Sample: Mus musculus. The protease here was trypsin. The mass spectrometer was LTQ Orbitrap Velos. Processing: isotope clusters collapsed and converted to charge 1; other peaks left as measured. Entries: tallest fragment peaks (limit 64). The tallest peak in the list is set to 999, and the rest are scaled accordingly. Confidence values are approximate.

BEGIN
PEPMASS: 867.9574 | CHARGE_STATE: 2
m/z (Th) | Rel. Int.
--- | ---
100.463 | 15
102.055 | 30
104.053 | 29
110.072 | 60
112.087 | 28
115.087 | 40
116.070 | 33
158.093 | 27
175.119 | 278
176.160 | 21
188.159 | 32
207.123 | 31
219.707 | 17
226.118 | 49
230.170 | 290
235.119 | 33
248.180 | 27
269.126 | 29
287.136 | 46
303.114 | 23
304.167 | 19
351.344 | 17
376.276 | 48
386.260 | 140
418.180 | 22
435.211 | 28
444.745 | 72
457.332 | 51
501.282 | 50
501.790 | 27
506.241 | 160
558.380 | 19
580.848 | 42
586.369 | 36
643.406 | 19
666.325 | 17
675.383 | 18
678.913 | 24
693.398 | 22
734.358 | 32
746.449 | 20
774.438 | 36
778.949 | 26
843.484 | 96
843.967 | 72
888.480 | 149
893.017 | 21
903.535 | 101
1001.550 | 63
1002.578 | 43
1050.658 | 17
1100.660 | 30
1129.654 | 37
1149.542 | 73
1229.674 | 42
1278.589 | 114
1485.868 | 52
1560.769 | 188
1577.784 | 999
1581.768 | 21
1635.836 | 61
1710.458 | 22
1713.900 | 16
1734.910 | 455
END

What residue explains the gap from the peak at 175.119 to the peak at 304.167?
The difference is 129.048, which corresponds to glutamate (E), residue mass 129.043.

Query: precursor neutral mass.
Evaluating 2 × (m/z − 1.00728) gives 1733.900 Da.

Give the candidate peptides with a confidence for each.
1. VK[TMT6plex]EGMNIVEAMER (prob. 99%)

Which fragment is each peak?
y1 175.12; y2 304.17; y4 506.24; y6 734.36; y10 1149.54; y11 1278.59; y12 1635.84; b2 457.33; b3 586.37; b4 643.41; b5 774.44; b6 888.48; b6++ 444.75; b7 1001.55; b7++ 501.28; b9 1229.67; b12 1560.77; y1-NH3 158.09; y2-NH3 287.14; y3-NH3 418.18; a3 558.38; precursor 1734.91; int. GMN 303.11; imm(E) 102.06; imm(M) 104.05; imm(R-NH3) 112.09; whole tag 230.17

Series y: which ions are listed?
y1, y2, y4, y6, y10, y11 and y12.

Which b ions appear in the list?
b2, b3, b4, b5, b6, b7, b9 and b12.